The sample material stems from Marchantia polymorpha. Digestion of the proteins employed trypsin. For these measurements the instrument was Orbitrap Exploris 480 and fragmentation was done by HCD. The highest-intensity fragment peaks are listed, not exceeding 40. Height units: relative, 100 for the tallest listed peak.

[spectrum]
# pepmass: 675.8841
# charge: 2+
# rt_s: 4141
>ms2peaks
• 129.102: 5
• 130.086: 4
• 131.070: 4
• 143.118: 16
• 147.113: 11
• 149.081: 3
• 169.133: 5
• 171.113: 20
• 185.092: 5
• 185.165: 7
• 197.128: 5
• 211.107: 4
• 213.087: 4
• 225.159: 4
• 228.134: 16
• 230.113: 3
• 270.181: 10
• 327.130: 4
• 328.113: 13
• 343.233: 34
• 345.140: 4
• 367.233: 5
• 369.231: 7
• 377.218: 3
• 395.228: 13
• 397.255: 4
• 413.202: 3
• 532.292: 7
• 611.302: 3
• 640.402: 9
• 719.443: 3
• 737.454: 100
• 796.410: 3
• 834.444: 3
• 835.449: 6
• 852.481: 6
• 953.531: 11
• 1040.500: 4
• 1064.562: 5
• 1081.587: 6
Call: GLVQTDPPSIPVK
Confidence: near certain
Chemical formula: C61H103N15O19
Matched intensity: 83%
Bonds covered: 8 of 12
Precursor neutral mass: 1349.754 Da
Residues whose order the peaks leave open: G1-L2, P8-I10, P11-V12
Marked peaks:
mz,ion
129.102,y1-H2O
130.086,y1-NH3
143.118,a2
147.113,y1
169.133,int(PV-CO)
171.113,b2
185.092,int(PS)
197.128,int(PV)
213.087,int(DP)
228.134,int(VQ)
230.113,int(QT)
270.181,b3
327.130,int(QTD-H2O)
343.233,y3
345.140,int(QTD)
369.231,y7++
395.228,int(PPSI)
532.292,y10-H2O++
640.402,y6
719.443,y7-H2O
737.454,y7
835.449,y8-NH3
852.481,y8
953.531,y9
1064.562,y10-NH3
1081.587,y10